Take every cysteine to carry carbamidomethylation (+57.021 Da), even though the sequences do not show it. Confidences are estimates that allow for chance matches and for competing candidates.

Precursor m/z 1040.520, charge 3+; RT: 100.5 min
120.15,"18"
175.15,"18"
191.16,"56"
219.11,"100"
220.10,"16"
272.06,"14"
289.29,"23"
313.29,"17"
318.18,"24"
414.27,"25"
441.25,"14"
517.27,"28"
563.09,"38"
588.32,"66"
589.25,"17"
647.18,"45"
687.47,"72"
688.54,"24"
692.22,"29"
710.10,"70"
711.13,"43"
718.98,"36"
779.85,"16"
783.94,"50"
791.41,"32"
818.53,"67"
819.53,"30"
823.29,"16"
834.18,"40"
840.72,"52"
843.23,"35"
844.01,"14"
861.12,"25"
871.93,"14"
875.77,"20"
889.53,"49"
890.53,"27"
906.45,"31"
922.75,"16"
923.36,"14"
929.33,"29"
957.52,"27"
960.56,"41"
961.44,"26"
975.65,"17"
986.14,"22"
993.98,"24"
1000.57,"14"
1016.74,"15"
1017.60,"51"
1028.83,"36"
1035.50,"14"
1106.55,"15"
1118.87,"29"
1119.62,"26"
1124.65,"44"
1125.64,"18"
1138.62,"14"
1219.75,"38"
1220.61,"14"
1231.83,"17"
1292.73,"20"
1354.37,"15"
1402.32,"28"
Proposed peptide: AFVPPFVNHVFADPAGSFTTGAAMVAEVNR (0.99)
Calculated monoisotopic mass: 3118.5335 Da
Backbone bonds with an ion: 15 of 29
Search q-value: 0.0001
Precursor neutral mass: 3118.538 Da
Order not fixed by the main ion series: A1-F2, P4-N8, H9-P14, A15-G16, S17-F18, E27-V28
Peak annotations: 219.11 is b2; 687.47 is y6; 818.53 is y7; 588.32 is y5; 191.16 is a2; 1017.60 is y10; 889.53 is y8; 1124.65 is y22 2+; 960.56 is y9; 834.18 is b16 2+; 1219.75 is y12; 791.41 is y16 2+; 819.53 is y7 13C; 517.27 is y4; 890.53 is y8 13C; 961.44 is y9 13C; 318.18 is b3; 688.54 is y6 13C; 289.29 is y2; 120.15 is immonium F; 175.15 is y1; 589.25 is y5 13C; 1220.61 is y12 13C; 1000.57 is y10-NH3

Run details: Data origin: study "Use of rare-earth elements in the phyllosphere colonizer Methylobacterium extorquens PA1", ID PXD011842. Taxonomy: Methylorubrum extorquens PA1. Conditions of this sample: strain: PA1; material: bacterial cells. Digested with trypsin. For these measurements the instrument was Orbitrap Fusion and fragmentation was done by HCD. Fragment tolerance: 0.5 m/z.